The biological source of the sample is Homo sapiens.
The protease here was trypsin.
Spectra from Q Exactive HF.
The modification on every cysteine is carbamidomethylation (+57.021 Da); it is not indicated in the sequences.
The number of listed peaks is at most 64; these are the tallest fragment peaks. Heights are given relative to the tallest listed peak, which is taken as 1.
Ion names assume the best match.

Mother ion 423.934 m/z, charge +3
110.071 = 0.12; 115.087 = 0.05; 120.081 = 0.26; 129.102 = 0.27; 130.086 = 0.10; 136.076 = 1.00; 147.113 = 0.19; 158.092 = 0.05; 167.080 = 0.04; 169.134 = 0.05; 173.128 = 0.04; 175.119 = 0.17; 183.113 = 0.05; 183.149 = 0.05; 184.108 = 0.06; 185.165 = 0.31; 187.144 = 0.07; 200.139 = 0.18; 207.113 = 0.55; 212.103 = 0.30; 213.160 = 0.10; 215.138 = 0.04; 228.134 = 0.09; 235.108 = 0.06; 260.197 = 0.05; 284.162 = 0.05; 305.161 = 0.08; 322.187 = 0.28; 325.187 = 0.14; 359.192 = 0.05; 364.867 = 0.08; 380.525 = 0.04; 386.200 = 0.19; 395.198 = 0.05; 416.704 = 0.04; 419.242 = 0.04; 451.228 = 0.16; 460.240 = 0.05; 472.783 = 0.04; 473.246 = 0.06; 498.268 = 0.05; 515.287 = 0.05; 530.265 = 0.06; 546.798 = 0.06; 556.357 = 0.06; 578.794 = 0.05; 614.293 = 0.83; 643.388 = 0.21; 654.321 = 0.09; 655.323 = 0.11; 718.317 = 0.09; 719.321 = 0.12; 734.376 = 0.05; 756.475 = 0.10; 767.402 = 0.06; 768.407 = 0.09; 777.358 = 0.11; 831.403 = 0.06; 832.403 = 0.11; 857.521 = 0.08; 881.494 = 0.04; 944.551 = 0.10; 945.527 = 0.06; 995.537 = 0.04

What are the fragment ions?
147.11  y1
556.36  y5
643.39  y6
756.48  y7
857.52  y8
944.55  y9
472.78  y9++
213.16  b2
129.10  y1-H2O
130.09  y1-NH3
185.17  a2

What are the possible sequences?
1. LVLSTLSGRPVK: 0.99